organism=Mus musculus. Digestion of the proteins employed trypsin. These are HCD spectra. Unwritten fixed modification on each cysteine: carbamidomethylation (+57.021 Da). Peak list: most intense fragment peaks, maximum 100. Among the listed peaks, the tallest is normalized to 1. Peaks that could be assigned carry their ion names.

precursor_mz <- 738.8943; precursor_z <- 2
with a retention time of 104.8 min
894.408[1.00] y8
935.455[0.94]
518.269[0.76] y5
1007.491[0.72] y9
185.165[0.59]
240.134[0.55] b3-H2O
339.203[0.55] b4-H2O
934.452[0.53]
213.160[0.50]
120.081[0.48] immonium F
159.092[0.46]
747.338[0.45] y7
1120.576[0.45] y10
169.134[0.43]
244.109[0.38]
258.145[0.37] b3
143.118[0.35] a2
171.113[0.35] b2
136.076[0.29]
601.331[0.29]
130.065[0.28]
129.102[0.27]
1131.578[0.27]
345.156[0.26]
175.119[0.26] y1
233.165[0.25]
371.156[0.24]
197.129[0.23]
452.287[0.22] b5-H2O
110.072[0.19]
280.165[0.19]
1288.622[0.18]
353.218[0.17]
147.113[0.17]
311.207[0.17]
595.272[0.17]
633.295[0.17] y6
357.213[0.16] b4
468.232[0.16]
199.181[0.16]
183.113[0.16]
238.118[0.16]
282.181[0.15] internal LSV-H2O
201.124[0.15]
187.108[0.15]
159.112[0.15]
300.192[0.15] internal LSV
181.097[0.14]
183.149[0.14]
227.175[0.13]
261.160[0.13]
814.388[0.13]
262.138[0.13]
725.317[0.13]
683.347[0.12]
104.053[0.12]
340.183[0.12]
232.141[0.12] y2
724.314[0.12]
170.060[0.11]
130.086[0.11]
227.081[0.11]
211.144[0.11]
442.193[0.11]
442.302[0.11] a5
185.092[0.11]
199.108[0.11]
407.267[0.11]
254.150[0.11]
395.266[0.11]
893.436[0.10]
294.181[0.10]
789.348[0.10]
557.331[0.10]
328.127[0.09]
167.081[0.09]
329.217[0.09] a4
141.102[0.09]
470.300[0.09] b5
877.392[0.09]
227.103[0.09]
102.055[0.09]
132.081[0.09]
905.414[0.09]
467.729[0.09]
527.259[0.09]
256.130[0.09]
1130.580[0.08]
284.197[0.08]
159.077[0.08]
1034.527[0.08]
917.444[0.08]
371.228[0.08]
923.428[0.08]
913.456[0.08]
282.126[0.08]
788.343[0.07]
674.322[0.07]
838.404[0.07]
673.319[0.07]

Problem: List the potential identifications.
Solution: GLSVLLFNDGTQGR, probability 99%
Looks chimeric with: WGTPVPLEGFEDK/2 at m/z 737.86, with y1 147.113, b2 244.109, y2 262.138, b3 345.156, y5 595.272, y6 724.314, y8 934.452, y10 1130.580